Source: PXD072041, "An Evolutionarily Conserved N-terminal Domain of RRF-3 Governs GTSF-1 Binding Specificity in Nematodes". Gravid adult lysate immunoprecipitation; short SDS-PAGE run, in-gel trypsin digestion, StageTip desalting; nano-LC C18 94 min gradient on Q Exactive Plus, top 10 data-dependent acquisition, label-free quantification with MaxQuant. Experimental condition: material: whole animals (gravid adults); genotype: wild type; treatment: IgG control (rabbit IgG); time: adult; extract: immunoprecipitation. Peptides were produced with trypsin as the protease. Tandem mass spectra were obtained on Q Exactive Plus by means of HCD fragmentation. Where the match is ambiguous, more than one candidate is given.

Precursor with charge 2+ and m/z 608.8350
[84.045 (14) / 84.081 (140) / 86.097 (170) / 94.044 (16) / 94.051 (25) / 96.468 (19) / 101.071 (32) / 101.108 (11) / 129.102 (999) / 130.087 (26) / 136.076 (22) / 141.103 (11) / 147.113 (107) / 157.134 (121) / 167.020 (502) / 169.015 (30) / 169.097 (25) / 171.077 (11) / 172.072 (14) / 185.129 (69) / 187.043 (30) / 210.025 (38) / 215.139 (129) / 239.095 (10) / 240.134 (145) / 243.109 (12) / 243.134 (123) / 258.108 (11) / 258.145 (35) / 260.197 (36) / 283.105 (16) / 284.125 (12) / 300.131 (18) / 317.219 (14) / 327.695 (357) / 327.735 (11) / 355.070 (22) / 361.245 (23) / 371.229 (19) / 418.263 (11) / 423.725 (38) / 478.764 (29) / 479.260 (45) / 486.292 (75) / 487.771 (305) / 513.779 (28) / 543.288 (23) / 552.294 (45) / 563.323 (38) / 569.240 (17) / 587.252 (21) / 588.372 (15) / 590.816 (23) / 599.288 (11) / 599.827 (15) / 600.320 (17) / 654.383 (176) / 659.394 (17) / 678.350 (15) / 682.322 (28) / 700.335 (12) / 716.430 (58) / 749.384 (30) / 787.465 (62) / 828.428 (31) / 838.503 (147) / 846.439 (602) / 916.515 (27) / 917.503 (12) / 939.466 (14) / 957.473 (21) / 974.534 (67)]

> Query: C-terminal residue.
The residue is lysine (K).

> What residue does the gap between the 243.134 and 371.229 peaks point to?
A residue mass of 128.095, that of lysine (K), matches the observed gap of 128.095.

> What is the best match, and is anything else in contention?
LEKPADMATIK, 99%

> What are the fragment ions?
y1-H2O = 129.102, y8 = 846.439, y9 2+ = 487.771, immonium L/I = 86.097, immonium K-NH3 = 84.081, a2 = 215.139, b2 = 243.134, y1 = 147.113, y9 = 974.534, y9-NH3 2+ = 479.260, y10 2+ = 552.294, y8 2+ = 423.725, y5 = 563.323, y2 = 260.197, y8-H2O = 828.428, y7 = 749.384, y9-H2O 2+ = 478.764, y1-NH3 = 130.087, y3 = 361.245, y10-H2O 2+ = 543.288, PADMAT internal = 587.252, b9 = 957.473, b3 = 371.229, prec-NH3 2+ = 600.320, y6 = 678.350, prec-H2O 2+ = 599.827, b9-H2O = 939.466, immonium E-H2O = 84.045, PAD internal = 284.125, immonium K = 101.108

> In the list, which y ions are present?
y1, y2, y3, y5, y6, y7, y8, y9 and y10.